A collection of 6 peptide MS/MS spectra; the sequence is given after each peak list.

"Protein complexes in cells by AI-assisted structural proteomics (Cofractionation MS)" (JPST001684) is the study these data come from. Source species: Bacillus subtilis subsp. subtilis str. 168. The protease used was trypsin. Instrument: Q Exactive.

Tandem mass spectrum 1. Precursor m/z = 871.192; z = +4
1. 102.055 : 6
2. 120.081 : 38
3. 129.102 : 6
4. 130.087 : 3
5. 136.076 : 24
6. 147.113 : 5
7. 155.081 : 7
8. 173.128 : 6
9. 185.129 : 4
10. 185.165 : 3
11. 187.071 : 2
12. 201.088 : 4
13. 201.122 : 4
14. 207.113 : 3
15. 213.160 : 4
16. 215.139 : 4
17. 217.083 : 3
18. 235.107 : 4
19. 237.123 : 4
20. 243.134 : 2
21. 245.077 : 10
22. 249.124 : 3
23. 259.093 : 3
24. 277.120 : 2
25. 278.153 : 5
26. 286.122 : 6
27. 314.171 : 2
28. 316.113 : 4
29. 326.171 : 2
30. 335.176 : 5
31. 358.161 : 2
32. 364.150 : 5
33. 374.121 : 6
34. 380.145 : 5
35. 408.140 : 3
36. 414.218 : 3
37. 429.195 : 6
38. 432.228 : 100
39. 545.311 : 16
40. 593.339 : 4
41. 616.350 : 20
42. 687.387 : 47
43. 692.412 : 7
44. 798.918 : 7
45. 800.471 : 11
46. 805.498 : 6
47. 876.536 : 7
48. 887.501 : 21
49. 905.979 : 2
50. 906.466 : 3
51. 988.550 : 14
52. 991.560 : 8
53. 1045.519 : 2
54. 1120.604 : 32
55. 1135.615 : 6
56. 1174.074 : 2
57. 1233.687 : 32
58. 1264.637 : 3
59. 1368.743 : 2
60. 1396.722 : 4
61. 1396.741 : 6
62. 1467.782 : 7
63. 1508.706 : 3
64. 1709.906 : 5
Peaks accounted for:
* 102.06 = imm(E)
* 120.08 = imm(F)
* 129.10 = y1-H2O
* 130.09 = y1-NH3
* 136.08 = imm(Y)
* 147.11 = y1
* 155.08 = int(PG)
* 173.13 = int(SI-CO)
* 185.13 = int(LA)
* 185.17 = int(VI-CO)
* 187.07 = int(AD)
* 201.09 = int(AE)
* 201.12 = int(SI)
* 207.11 = int(YA-CO)
* 213.16 = int(VI)
* 215.14 = int(LT)
* 217.08 = int(DE-CO)
* 235.11 = int(YA)
* 243.13 = int(EI)
* 245.08 = int(DE)
* 249.12 = int(FT)
* 259.09 = int(EE)
* 277.12 = int(EF)
* 278.15 = y2
* 286.12 = int(PGM)
* 314.17 = int(AEL)
* 316.11 = int(ADE)
* 335.18 = y3
* 358.16 = int(DEI)
* 364.15 = int(YAE)
* 374.12 = int(DEE)
* 380.15 = int(TYD)
* 408.14 = int(YDE)
* 414.22 = y4-H2O
* 429.20 = int(LADE)
* 432.23 = y4
* 545.31 = y5
* 593.34 = b5
* 616.35 = y6
* 687.39 = y7
* 692.41 = b6
* 798.92 = b14^2+
* 800.47 = y8
* 805.50 = b7
* 876.54 = b8
* 887.50 = y9
* 905.98 = b16^2+
* 988.55 = y10
* 991.56 = b9
* 1120.60 = b10
* 1135.62 = y11
* 1174.07 = b20^2+
* 1233.69 = b11
* 1396.74 = b12
* 1467.78 = b13
* 1709.91 = b15
Putative IDs:
1) KHDVIVLADEIYAELTYDEEFTSIAALPGMK | 0.99
Share of listed intensity explained: 96%

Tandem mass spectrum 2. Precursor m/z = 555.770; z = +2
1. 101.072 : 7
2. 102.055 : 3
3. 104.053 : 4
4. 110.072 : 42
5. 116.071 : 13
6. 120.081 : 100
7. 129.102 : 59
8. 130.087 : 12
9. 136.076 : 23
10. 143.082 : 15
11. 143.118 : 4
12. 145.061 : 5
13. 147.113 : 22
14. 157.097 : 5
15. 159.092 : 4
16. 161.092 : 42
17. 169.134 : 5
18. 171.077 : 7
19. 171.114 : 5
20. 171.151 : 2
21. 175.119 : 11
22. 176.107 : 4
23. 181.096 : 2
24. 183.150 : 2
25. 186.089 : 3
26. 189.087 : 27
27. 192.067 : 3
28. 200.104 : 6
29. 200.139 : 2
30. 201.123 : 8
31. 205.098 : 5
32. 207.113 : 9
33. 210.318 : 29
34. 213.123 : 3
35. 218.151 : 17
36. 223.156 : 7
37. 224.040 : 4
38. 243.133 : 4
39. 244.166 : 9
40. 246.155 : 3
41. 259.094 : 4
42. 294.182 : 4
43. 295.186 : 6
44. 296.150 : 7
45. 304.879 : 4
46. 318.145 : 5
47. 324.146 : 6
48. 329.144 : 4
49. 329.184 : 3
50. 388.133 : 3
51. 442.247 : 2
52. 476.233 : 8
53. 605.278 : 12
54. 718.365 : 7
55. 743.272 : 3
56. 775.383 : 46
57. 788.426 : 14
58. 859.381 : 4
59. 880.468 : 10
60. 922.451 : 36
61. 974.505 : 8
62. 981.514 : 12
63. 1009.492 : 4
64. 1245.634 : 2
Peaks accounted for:
* 102.06 = imm(E)
* 120.08 = imm(F)
* 129.10 = y1-H2O
* 130.09 = y1-NH3
* 143.12 = int(GL-CO)
* 147.11 = y1
* 161.09 = a2
* 171.08 = b2-H2O
* 171.11 = int(GL)
* 189.09 = b2
* 200.14 = y2-H2O
* 201.12 = y2-NH3
* 205.10 = int(FG)
* 218.15 = y2
* 243.13 = int(LE)
* 259.09 = int(EE)
* 318.15 = b3-H2O
* 329.18 = y3-H2O
* 388.13 = int(EEE)
* 476.23 = y4
* 605.28 = y5
* 718.37 = y6
* 775.38 = y7
* 922.45 = y8
* 1009.49 = y9
Putative IDs:
1) TSFGLEEEAK | 0.99
Share of listed intensity explained: 59%

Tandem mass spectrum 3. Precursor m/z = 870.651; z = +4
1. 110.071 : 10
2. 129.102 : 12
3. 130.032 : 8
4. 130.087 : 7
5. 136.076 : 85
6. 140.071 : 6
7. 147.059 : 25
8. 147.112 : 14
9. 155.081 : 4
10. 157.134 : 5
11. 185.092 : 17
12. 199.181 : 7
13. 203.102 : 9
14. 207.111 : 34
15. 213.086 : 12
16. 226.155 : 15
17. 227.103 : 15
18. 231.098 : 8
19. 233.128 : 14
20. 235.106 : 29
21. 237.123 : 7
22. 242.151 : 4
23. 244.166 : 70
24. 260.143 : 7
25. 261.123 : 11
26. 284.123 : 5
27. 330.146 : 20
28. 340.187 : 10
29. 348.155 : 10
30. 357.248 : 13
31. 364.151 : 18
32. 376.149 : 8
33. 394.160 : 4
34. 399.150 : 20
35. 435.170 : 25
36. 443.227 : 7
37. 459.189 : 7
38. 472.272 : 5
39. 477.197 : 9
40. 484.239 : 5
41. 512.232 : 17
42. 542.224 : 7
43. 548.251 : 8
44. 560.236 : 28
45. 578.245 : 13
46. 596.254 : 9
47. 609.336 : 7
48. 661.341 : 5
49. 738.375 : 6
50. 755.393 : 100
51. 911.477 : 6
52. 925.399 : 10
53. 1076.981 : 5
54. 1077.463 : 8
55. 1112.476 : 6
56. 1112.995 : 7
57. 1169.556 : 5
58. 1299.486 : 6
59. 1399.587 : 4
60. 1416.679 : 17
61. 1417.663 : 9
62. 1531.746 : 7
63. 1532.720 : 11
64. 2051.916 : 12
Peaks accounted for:
* 110.07 = imm(H)
* 129.10 = y1-H2O
* 130.09 = y1-NH3
* 136.08 = imm(Y)
* 147.11 = y1
* 155.08 = int(PG)
* 203.10 = a2
* 213.09 = b2-H2O
* 226.16 = y2-H2O
* 231.10 = b2
* 233.13 = int(PY-CO)
* 244.17 = y2
* 261.12 = int(PY)
* 284.12 = int(PGE)
* 357.25 = y3
* 376.15 = b3-H2O
* 394.16 = b3
* 399.15 = int(PGED)
* 435.17 = int(PYC[+71.0371])
* 472.27 = y4
* 477.20 = b4-H2O
* 512.23 = int(PGEDL)
* 548.25 = int(PYC[+71.0371]I)
* 578.25 = b5-H2O
* 596.25 = b5
* 661.34 = int(PYC[+71.0371]II)
* 738.38 = y7-NH3
* 755.39 = y7
* 911.48 = y9
* 1076.98 = y19^2+
* 1416.68 = y13
* 2051.92 = y18
Putative IDs:
1) ETYTTPYC[+71.0371]IIATGYYDHPNYMGVPGEDLPK | 0.90

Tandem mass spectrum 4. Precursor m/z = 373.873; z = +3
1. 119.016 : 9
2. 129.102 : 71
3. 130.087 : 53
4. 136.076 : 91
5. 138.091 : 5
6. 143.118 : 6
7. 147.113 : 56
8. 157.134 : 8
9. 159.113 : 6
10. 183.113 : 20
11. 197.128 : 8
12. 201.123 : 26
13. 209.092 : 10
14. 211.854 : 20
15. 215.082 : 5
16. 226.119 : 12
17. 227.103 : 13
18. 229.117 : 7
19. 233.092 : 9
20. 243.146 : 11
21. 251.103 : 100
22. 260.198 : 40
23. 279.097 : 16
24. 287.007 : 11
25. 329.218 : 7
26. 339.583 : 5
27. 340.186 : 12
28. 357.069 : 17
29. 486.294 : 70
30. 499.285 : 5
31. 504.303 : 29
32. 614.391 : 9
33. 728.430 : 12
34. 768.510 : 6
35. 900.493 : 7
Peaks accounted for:
* 129.10 = y1-H2O
* 130.09 = y1-NH3
* 136.08 = imm(Y)
* 147.11 = y1
* 201.12 = a2
* 209.09 = int(PE-H2O)
* 227.10 = int(PE)
* 229.12 = b2
* 243.15 = int(NK)
* 251.10 = int(DY-CO)
* 260.20 = y2
* 279.10 = int(DY)
* 340.19 = int(PEL)
* 486.29 = y4
* 614.39 = y5
* 728.43 = y6
Putative IDs:
1) LDYNKPELK | 0.99
Share of listed intensity explained: 75%

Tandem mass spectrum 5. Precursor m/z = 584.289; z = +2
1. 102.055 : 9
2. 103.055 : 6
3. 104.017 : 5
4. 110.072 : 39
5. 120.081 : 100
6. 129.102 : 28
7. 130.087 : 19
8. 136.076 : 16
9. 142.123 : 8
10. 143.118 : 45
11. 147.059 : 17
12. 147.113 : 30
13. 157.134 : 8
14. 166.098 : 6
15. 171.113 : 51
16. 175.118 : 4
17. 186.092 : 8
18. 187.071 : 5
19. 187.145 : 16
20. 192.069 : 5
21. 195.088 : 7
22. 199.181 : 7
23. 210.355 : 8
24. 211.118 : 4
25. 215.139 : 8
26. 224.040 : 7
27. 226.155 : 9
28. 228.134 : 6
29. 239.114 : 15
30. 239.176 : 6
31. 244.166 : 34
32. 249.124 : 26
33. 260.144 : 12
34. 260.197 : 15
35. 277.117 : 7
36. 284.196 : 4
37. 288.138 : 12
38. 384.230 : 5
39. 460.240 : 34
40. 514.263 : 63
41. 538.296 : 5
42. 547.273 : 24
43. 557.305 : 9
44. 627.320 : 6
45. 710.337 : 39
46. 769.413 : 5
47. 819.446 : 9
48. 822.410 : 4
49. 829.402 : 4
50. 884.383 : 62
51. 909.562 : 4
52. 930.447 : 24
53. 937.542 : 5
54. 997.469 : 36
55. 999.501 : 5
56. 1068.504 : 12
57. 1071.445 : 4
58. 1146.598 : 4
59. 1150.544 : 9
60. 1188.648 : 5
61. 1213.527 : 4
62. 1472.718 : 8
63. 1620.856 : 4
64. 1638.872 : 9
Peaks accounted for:
* 102.06 = imm(E)
* 129.10 = y1-H2O
* 130.09 = y1-NH3
* 136.08 = imm(Y)
* 143.12 = a2
* 147.11 = y1
* 171.11 = b2
* 284.20 = b3
* 460.24 = y4
* 547.27 = y5
* 710.34 = y6
* 884.38 = y7
* 997.47 = y8
* 1068.50 = y9
Putative IDs:
1) VALC[+71.0371]YSPSEK | 0.90

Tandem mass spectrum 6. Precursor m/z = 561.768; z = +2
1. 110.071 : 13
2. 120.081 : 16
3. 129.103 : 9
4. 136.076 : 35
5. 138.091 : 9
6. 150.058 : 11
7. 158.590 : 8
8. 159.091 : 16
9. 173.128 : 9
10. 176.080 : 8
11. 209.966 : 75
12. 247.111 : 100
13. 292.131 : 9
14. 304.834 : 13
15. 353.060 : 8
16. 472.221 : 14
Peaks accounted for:
* 136.08 = imm(Y)
* 150.06 = y1
* 159.09 = imm(W)
* 247.11 = y2
* 292.13 = int(YQ)
* 472.22 = b4
Putative IDs:
1) IGWDLYQPM | 0.90
Share of listed intensity explained: 53%